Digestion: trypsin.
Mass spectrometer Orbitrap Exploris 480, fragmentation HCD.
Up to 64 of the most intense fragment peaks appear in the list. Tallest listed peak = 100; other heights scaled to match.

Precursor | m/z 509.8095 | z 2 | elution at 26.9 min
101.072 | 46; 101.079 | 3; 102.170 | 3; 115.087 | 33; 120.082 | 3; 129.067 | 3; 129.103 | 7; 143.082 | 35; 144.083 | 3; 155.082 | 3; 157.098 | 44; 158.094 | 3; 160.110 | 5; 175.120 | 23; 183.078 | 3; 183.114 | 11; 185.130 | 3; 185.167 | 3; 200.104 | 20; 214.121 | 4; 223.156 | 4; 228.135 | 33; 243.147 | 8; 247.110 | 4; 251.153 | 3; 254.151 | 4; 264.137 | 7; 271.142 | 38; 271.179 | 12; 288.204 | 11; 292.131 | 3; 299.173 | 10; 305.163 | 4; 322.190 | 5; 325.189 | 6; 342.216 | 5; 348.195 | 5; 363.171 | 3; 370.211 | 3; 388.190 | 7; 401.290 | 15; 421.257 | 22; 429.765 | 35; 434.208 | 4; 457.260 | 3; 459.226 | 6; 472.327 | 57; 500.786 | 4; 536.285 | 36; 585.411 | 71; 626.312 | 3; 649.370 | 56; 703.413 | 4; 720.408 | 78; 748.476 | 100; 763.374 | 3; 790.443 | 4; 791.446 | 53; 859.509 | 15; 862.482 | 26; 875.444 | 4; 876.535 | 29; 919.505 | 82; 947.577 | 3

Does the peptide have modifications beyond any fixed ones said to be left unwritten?
No reportable modification.

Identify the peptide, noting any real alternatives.
AAQYLALIR
Reliability: 99%

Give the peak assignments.
immonium Q: 101.072
a2: 115.087
b2: 143.082
y1-NH3: 158.094
y1: 175.120
int LA: 185.130
int AQ: 200.104
a3: 243.147
int QY-CO: 264.137
b3: 271.142
y2-NH3: 271.179
y2: 288.204
int QY: 292.131
int YLA: 348.195
int AQY: 363.171
y3: 401.290
b4: 434.208
y4: 472.327
y5: 585.411
y6: 748.476
y7-NH3: 859.509
y7: 876.535
y8: 947.577
Probable second peptide in the scan: VGAAALDVFR [z=2] - b2 157.098, b3 228.135, b4 299.173, y2 322.190, b5 370.211, y3 421.257, y4 536.285, y5 649.370, y6 720.408, y7 791.446, y8 862.482, y9 919.505